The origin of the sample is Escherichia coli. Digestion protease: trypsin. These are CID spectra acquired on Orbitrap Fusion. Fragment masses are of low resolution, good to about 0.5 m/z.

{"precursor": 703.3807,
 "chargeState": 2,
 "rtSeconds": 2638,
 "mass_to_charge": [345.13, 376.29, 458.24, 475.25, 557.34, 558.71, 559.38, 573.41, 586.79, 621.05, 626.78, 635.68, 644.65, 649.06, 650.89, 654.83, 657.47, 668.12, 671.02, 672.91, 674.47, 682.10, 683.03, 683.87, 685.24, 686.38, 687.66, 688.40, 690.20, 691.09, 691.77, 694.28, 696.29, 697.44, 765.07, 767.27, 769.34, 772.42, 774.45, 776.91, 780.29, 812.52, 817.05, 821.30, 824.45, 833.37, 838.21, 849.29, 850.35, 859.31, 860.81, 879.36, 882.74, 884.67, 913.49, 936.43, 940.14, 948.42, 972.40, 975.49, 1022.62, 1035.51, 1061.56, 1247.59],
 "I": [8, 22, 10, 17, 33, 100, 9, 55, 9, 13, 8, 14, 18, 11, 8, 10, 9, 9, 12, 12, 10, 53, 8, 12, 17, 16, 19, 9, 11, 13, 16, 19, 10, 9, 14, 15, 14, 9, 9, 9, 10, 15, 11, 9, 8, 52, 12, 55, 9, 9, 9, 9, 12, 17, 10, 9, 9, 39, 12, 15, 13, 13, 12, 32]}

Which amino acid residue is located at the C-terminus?
R = arginine.

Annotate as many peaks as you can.
b3 573.41 | b5 849.29 | y7 833.37 | y8 948.42 | y5 557.34 | prec-H2O 2+ 694.28 | y9 1061.56 | y4 or b2 458.24 | b5 13C 850.35 | b1 345.13

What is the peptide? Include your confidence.
(tmt)-DLDFEVPVSR
Posterior probability: 0.99

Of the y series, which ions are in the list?
y5, y7, y8 and y9.

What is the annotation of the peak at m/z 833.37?
m/z 833.37 is labelled y7, which refers to the last 7 residues (FEVPVSR), charge 1+.

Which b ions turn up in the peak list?
b1, b3 and b5.

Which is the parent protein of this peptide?
Transcriptional regulatory protein YpdB (ypdB, P0AE40), residues 223 to 232.